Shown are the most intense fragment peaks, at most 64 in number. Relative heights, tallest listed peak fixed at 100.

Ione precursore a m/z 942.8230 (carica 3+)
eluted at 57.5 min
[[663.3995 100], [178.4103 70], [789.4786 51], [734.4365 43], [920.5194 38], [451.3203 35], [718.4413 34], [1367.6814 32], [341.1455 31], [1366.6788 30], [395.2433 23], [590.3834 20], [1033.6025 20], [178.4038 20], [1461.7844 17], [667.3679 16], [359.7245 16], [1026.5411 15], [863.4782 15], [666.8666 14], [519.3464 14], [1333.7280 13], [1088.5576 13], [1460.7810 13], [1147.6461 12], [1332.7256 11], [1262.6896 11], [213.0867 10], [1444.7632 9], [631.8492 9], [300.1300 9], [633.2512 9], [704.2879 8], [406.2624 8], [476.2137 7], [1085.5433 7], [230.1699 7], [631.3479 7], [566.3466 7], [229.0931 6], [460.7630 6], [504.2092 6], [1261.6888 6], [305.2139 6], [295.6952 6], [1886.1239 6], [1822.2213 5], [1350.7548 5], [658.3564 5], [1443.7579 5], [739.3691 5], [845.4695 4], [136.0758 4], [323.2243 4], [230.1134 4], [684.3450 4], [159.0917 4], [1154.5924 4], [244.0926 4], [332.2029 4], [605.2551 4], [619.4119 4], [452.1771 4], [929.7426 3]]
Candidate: [TMTpro]-TLAQAMLNNAQPDQYEAPDK[TMTpro]
Chance of being right: 0.99
Could also be: none found
Error: -1.5 ppm; Share of listed intensity explained: 68%; Backbone bonds with an ion: 18 of 19; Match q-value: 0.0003; From protein: Transportin-1 (TNPO1, Q92973); Location: 627-646; Species: Homo sapiens; Precursor neutral mass: 2825.447 Da
Fragment ions:
imm(Y)	136.0758
internal-PD	213.0867
internal-NN	229.0931
internal-DQ	244.0926
internal-NNA	300.1300
whole tag	305.2139
y3++	332.2029
internal-QPD	341.1455
b1	406.2624
y1	451.3203
internal-PDQY	504.2092
b2	519.3464
y2	566.3466
b3	590.3834
internal-PDQYE	633.2512
y3	663.3995
internal-PDQYEA	704.2879
b4	718.4413
y4	734.4365
b5	789.4786
y5-H2O	845.4695
y5	863.4782
b6	920.5194
y6	1026.5411
b7	1033.6025
b8	1147.6461
y7	1154.5924
b9	1261.6888
b10	1332.7256
b10 isotope	1333.7280
y9	1366.6788
y9 isotope	1367.6814
b11-NH3	1443.7579
b11	1460.7810
b11 isotope	1461.7844

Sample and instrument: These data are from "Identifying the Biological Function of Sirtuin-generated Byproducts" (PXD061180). Sample origin: Homo sapiens. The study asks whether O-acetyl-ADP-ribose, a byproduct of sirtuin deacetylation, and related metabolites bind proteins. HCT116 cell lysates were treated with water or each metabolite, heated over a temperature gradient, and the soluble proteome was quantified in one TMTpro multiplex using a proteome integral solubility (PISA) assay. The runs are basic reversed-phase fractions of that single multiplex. Enzyme used for proteolysis: trypsin. Fragmentation: HCD; instrument: Orbitrap Fusion Lumos.